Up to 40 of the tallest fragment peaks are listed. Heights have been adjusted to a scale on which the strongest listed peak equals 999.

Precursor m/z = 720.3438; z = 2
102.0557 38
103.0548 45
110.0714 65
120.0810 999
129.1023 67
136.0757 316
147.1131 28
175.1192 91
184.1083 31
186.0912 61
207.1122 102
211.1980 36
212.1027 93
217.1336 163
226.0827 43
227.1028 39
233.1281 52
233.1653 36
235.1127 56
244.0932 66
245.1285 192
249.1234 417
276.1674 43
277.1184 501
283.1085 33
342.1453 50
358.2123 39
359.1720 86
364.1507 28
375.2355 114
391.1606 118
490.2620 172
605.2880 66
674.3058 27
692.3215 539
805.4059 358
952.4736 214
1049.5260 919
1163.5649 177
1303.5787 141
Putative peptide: FENPFISDDVTR - secure
Error: +0.1 ppm
Explained intensity: 83%
Cleavages seen: 10 of 11
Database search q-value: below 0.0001
Protein's organism: Bacillus subtilis
Precursor neutral mass: 1438.673 Da
Order taken from the database: F1-E2
Fragment ions: {"175.1192": "y1", "276.1674": "y2", "375.2355": "y3", "490.2620": "y4", "605.2880": "y5", "692.3215": "y6", "805.4059": "y7", "952.4736": "y8", "1049.5260": "y9", "1163.5649": "y10", "277.1184": "b2", "391.1606": "b3", "358.2123": "y3-NH3", "674.3058": "y6-H2O", "249.1234": "a2", "184.1083": "NP-CO internal", "212.1027": "NP internal", "217.1336": "PF-CO internal", "226.0827": "EN-H2O internal", "244.0932": "EN internal", "245.1285": "PF internal", "359.1720": "NPF internal", "102.0557": "Imm-E", "120.0810": "Imm-F"}

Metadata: The biological material was derived from Bacillus subtilis subsp. subtilis str. 168. The sample: strain: 168. Proteins were proteolysed with trypsin. Instrument = Q Exactive.